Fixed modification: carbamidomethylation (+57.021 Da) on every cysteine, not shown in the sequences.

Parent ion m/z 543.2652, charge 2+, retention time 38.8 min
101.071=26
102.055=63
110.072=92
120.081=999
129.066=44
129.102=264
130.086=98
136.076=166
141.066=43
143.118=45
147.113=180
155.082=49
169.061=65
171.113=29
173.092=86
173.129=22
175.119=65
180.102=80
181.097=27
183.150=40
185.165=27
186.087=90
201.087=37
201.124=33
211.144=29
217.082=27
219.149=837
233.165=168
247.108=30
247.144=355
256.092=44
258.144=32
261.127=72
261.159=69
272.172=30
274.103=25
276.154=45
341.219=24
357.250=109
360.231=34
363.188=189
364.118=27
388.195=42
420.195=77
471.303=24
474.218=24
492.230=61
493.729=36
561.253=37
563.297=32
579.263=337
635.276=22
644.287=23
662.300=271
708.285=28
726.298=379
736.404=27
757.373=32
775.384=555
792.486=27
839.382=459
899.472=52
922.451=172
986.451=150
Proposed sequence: VFLM(ox)SESEK (99%)
Modified residues: oxidation on M4
Calculated monoisotopic mass: 1084.5111 Da
Precursor error: +4.4 ppm
Matched intensity: 79%
Taxon: Homo sapiens
Precursor neutral mass: 1084.516 Da
Fragment assignments: {"102.055": "imm(E)", "120.081": "imm(F)", "129.102": "y1-H2O", "130.086": "y1-NH3", "147.113": "y1", "217.082": "int(SE)", "219.149": "a2", "233.165": "int(FL-CO)", "247.144": "b2", "258.144": "y2-H2O", "261.127": "int(LM(ox))", "261.159": "int(FL)", "276.154": "y2", "360.231": "b3", "363.188": "y3", "364.118": "int(M(ox)SE)", "388.195": "y7-CH4SO²⁺", "420.195": "y7²⁺", "474.218": "y4-H2O", "492.230": "y4", "493.729": "y8²⁺", "561.253": "y5-H2O", "579.263": "y5", "662.300": "y6-CH4SO", "708.285": "y6-H2O", "726.298": "y6", "775.384": "y7-CH4SO", "839.382": "y7", "922.451": "y8-CH4SO", "986.451": "y8"}

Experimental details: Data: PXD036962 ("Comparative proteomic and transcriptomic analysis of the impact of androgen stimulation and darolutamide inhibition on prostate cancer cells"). The biological material was derived from Homo sapiens. The sample: strain: VCaP; material: prostate cancer cell line. Proteolytic enzyme: trypsin. The instrument in this experiment was Q Exactive Plus; ions were fragmented by HCD.